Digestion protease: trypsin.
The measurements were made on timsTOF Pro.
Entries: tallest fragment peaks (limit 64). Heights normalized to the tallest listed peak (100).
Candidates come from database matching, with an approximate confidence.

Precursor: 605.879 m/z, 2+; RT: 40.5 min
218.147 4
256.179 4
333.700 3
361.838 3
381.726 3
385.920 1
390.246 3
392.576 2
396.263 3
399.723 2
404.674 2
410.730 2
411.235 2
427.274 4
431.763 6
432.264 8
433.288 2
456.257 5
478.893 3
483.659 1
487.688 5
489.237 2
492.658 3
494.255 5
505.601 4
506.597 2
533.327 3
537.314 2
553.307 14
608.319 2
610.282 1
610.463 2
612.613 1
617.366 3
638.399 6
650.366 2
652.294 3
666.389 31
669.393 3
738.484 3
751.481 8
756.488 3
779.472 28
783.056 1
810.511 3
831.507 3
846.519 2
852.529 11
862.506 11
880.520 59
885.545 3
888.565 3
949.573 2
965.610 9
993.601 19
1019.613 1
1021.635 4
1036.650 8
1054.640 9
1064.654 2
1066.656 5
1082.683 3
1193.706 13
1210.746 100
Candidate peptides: {"RVAEPLITLAK": "secure"}
Modified residues: none
Calculated monoisotopic mass: 1209.7445 Da
Backbone bonds with an ion: 9 of 10
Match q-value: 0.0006
Neutral mass: 1209.743 Da
Stretches of unproven order: A3-E4
Identified fragments:
| m/z | ion |
|---|---|
| 218.147 | y2+ |
| 256.179 | b2+ |
| 333.700 | b6++ |
| 381.726 | b7-NH3++ |
| 390.246 | b7++ |
| 431.763 | b8-H2O++ |
| 456.257 | b4+ |
| 553.307 | b5+ |
| 638.399 | a6+ |
| 666.389 | b6+ |
| 738.484 | y7-NH3+ |
| 751.481 | a7+ |
| 779.472 | b7+ |
| 852.529 | a8+ |
| 862.506 | b8-H2O+ |
| 880.520 | b8+ |
| 965.610 | a9+ |
| 993.601 | b9+ |
| 1036.650 | y10-H2O+ |
| 1054.640 | y10+ |
| 1064.654 | b10+ |
| 1210.746 | p+ |